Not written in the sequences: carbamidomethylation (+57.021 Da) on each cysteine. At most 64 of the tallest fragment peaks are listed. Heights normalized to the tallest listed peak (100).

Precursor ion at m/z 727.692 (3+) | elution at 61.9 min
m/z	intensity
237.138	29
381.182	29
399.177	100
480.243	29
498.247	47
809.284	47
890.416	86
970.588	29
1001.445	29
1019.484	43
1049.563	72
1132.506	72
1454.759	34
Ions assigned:
  890.416 y8
  1019.484 y9 +E
  399.177 b3 +NFH
  498.247 b4 +V
  1001.445 y9-H2O
  480.243 b4-H2O
Sequence: NFHVFYQLLEGGEEETLR
P(correct): 60%
Other candidates: -
Neutral mass: 2180.054 Da

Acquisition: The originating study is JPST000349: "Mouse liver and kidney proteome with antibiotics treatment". Material from Mus musculus was analysed. Sample details: material: kidney. Protein cleavage by trypsin. Note that the instrument was TripleTOF 5600.